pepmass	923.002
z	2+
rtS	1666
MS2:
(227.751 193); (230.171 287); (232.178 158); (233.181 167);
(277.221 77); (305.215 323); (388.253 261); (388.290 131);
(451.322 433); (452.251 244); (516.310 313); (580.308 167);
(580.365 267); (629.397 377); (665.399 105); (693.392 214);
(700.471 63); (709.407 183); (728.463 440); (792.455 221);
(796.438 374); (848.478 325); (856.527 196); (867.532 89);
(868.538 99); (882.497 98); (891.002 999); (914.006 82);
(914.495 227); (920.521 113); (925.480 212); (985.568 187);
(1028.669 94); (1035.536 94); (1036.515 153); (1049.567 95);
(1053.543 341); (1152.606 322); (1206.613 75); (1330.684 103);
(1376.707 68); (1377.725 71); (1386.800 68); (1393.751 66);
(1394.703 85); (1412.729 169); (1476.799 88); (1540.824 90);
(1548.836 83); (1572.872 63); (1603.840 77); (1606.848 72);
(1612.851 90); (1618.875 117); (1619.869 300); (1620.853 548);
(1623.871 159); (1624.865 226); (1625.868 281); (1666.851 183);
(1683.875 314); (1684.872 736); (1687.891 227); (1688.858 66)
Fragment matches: tag ion (305.215) | y1 (451.322) | b1 (452.251) | b2-64 (516.310) | b2 (580.308) | y2 (580.365) | b3-64 (629.397) | a3 (665.399) | b3 (693.392) | y3 (709.407) | b4-64 (728.463) | b4 (792.455) | y4 (796.438) | b5-64 (856.527) | precursor-64^2+ (891.002) | precursor-18^2+ (914.006) | precursor-17^2+ (914.495) | b5 (920.521) | y5 (925.480) | b6-64 (985.568) | y6-18 (1035.536) | y6-17 (1036.515) | b6 (1049.567) | y6 (1053.543) | y7 (1152.606) | b9-64 (1330.684) | y9 (1393.751)
Proposed peptide: [+304.2071]-M[+15.9949]QLVQESEEK[+304.2071] (secure, 99%)
Elemental formula: C66[13C]14H135N15[15N]4O27S
Theoretical neutral mass: 1843.9847 Da
Matched intensity: 52%
Bonds covered: 9 of 9
Precursor neutral mass: 1843.989 Da
Stretches of unproven order: none

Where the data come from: Source organism: Homo sapiens. Sample conditions: material: cells. Protein digestion was performed with trypsin. Frag. method: HCD.